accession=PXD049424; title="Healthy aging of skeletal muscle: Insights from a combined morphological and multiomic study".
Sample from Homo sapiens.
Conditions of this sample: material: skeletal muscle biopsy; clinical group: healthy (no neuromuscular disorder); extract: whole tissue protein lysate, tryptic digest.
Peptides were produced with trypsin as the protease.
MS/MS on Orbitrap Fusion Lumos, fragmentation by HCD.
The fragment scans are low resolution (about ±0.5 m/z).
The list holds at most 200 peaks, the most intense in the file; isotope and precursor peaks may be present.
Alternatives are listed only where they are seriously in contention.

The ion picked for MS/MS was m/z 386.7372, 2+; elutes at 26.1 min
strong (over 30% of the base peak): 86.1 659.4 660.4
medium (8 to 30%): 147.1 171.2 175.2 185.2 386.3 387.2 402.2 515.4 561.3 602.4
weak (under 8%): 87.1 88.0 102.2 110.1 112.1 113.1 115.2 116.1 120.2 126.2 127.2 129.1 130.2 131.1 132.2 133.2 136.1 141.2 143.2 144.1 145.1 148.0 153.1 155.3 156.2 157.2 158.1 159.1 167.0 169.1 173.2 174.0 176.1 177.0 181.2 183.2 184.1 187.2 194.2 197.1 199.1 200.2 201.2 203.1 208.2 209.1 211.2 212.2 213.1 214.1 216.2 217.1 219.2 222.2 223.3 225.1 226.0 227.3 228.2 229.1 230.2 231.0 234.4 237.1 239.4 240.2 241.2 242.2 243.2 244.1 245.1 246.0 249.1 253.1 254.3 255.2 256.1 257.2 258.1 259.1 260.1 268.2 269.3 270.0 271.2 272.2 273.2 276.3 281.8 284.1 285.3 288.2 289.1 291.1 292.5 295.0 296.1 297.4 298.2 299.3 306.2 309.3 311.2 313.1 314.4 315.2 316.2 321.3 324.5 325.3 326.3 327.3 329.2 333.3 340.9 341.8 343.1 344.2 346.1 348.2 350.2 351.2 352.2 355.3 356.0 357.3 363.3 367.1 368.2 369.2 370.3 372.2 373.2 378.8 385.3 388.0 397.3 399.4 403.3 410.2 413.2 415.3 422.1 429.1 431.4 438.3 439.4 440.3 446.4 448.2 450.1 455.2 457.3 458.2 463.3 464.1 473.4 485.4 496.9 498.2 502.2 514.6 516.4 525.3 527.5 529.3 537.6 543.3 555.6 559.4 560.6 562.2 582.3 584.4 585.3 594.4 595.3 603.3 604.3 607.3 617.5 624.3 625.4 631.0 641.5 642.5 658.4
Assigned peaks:
- 175.2: y1 +R
- 288.2: y2 +L
- 402.2: y3 +N
- 515.4: y4 +L
- 602.4: y5 +S
- 659.4: y6 +G
- 171.2: b2 +LG
- 258.1: b3 +S
- 158.1: y1-NH3
- 271.2: y2-NH3
- 641.5: y6-H2O
- 143.2: a2
- 403.3: y3 M+1
- 516.4: y4 M+1
- 603.3: y5 M+1
- 642.5: y6-H2O M+1
- 660.4: y6 M+1
Candidates, best first:
1) LGSLNLR (prob. 99%)
Modifications: none
Theoretical neutral mass: 771.4603 Da
Backbone bonds with an ion: 6 of 6
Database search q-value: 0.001
Stretches of unproven order: none